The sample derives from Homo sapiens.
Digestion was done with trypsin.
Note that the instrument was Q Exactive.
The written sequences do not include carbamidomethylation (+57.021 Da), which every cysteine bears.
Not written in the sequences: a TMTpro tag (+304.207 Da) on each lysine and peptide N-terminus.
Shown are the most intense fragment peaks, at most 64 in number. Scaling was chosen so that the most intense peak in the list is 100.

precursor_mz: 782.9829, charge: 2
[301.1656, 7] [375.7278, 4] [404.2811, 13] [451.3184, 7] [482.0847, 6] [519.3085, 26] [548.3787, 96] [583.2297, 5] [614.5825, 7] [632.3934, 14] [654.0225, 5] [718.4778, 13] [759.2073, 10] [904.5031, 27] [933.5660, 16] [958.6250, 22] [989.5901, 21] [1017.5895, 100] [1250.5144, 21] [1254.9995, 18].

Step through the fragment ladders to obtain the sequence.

Precursor m/z 782.9829 at 2+ works out to 1563.951 Da neutral mass.

With water plus a proton (19.018) as the starting point, the y ladder from the C-terminus reads:
y1 451.3184: +432.3006 = K(+304.21)
y2 548.3787: +97.0603 = P
y4 718.4778: +170.0991 = a gap that fits A + V, or G + L/I (order open)
y6 933.5660: +215.0882 = a gap that fits N + T, or Q + S (order open)
Gap from the last y ion to MH+: 631.39 = a stretch that the mass alone does not identify

b ions in order from the N-terminus, measured from a proton (1.007):
b1 404.2811: +403.2738 = V with the terminal +304.21
b2 519.3085: +115.0274 = D
b3 632.3934: +113.0849 = L/I
b ion 904.5031: +272.1097 = a stretch that the mass alone does not identify
b ion 1017.5895: +113.0864 = L/I
Gap between the last b ion and the whole peptide (MH+, less water): 529.36 = a gap that fits K(+304.21) + P (order open)

Joining the ladders at b 904.5031 and y 718.4778: 57.02 = G

From these steps alone: VDL<215.0882>GLPK. Leu and Ile weigh the same, so both are written L.

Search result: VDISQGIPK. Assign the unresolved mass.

SQ weighs 215.091, for the gap of 215.0882.
Whole peptide: calculated 1563.948 Da, measured 1563.951.

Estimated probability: 99%
Peak labels: 1017.5895 [b7], 548.3787 [y2], 904.5031 [b6], 519.3085 [b2], 989.5901 [a7], 933.5660 [y6], 632.3934 [b3], 718.4778 [y4], 404.2811 [b1], 451.3184 [y1]